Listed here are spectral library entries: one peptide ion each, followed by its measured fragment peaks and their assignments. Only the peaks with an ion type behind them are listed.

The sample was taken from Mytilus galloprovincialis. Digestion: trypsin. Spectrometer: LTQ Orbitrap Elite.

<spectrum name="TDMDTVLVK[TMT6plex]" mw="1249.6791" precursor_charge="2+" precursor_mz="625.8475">
<masses>104.053 173.128 185.165 189.087 199.072 201.124 213.160 217.082 219.080 230.170 247.075 298.140 316.151 330.112 362.103 376.276 463.150 475.345 546.188 564.196 588.428 687.498 788.544 903.570</masses>
<heights>282 100 71 306 133 92 57 748 288 504 308 125 93 285 67 866 141 804 88 59 1000 234 175 68</heights>
<assignment>"immonium M" "int TV-CO" "int VL-CO" "a(2)" "b(2)-H2O" "int TV" "int VL" "b(2)" "int DM-CO" "tag ion" "int DM" "int DTV-H2O" "int DTV" "b(3)-H2O" "int DMD" "y(1)" "b(4)" "y(2)" "b(5)-H2O" "b(5)" "y(3)" "y(4)" "y(5)" "y(6)"</assignment>
</spectrum>
Est. probability: 0.99

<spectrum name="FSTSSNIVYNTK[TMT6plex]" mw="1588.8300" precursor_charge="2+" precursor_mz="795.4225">
<masses>120.081 136.076 171.076 189.087 200.139 202.082 207.113 217.097 228.134 230.170 235.108 271.104 289.114 315.166 318.145 376.275 377.182 402.198 477.323 574.339 591.366 737.401 754.430 853.497 966.584</masses>
<heights>637 114 167 153 128 255 205 328 86 721 179 79 177 101 224 488 121 78 487 102 647 108 1000 614 100</heights>
<assignment>"immonium F" "immonium Y" "int ST-H2O" "int ST" "int NI-CO" "int SN" "a(2)" "b(2)-H2O" "int NI" "tag ion" "b(2)" "int SSN-H2O" "int SSN" "int SNI" "b(3)-H2O" "y(1)" "int VYN" "int SSNI" "y(2)" "y(3)-NH3" "y(3)" "y(4)-NH3" "y(4)" "y(5)" "y(6)"</assignment>
</spectrum>
Est. probability: 0.99